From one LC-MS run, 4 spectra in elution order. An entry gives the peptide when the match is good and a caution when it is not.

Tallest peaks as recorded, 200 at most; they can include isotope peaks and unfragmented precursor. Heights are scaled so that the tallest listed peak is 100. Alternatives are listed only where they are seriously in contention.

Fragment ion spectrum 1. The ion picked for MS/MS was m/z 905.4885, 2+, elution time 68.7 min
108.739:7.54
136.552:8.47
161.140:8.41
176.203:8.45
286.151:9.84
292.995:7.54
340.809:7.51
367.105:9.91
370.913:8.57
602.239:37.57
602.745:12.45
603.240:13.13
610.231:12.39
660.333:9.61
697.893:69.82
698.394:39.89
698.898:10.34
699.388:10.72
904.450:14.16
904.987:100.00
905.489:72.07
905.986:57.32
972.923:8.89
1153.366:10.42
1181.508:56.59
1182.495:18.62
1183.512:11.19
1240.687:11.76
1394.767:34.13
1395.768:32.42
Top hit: GAGTQPGPLLEKPYQPR with an M+1 precursor (prob. 0.60)
Annotated peaks: y5 (660.33), y10 (1240.69), y12 (1394.77), y12^2 (697.89), parent^2 (904.99), y12^2 M+1 (698.39), y12^2 M+2 (698.90), parent^2 M+1 (905.49), parent^2 M+2 (905.99), y12 M+1 (1395.77)

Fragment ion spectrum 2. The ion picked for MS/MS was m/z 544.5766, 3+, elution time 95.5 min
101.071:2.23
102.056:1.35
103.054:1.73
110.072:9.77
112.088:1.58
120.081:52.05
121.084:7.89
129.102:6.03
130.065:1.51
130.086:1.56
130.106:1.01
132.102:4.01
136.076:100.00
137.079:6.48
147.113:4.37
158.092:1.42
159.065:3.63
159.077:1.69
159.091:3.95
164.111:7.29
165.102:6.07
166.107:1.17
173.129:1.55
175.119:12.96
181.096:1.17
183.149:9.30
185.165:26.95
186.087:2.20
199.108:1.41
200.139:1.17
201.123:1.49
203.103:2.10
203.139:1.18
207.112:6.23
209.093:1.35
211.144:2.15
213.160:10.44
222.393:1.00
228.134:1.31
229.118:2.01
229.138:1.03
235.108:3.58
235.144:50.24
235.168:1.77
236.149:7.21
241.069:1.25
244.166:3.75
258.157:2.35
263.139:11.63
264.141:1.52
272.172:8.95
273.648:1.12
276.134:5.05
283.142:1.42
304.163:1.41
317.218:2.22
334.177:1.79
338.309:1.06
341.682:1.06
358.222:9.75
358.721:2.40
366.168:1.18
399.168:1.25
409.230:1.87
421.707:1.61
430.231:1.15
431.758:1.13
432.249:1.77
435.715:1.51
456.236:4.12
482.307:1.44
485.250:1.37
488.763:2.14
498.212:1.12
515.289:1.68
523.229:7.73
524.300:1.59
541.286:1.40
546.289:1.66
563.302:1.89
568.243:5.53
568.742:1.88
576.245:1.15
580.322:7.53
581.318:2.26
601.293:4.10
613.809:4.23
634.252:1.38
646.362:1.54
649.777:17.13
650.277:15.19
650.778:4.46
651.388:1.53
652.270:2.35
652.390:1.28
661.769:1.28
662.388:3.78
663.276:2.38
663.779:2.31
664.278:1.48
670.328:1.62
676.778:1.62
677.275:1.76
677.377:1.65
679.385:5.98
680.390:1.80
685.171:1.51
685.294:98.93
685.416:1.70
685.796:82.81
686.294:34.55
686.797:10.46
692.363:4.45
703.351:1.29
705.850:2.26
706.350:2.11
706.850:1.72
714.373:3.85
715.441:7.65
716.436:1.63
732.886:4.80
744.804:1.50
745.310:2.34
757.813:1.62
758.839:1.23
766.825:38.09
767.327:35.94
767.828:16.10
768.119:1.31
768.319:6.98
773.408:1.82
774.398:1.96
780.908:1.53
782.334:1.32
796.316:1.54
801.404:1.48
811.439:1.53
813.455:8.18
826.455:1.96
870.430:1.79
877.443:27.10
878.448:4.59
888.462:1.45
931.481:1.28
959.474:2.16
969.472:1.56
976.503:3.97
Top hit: no reliable match

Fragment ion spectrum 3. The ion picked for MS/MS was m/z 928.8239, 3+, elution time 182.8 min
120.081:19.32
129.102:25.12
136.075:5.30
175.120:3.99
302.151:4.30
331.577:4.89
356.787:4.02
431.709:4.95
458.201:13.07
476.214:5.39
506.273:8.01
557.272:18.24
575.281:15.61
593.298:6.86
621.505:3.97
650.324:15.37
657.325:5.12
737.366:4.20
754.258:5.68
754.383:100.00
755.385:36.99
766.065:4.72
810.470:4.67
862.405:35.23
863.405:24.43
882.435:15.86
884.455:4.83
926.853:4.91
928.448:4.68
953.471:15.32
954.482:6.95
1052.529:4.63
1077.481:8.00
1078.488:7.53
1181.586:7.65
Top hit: ATFSSVPLAASISAVSLEVAQPGPSSGPR with an M+1 precursor (prob. 0.90)
Monoisotopic mass: 2782.4501 Da
Order not fixed by the main ion series: A1-V6, P7-L17, G23-P28
Annotated peaks: y1 (175.12), y7 (657.33), y8 (754.38), y9 (882.44), y10 (953.47), y11 (1052.53), y12 (1181.59), b6 (593.30), y8-NH3 (737.37), b3-H2O (302.15), b5-H2O (476.21), b6-H2O (575.28), imm F (120.08), y8 M+1 (755.39), y10 M+1 (954.48)

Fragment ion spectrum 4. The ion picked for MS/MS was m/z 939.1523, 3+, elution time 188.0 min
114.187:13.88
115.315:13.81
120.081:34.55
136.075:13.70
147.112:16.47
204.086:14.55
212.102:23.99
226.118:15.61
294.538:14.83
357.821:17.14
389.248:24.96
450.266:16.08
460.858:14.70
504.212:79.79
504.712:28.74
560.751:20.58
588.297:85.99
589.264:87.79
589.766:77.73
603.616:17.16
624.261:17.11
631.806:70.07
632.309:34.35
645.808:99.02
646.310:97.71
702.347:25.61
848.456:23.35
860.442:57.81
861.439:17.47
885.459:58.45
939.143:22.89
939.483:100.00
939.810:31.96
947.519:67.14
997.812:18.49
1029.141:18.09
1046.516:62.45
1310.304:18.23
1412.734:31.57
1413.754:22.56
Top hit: none found

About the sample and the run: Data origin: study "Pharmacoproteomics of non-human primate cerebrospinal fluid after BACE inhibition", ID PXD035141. This one is from Macaca mulatta. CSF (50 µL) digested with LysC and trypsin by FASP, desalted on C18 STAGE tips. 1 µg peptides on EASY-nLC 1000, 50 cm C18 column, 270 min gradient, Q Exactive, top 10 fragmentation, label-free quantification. The sample: material: cerebrospinal fluid. Digested with trypsin. Fragmentation was carried out by HCD, with Q Exactive as the instrument.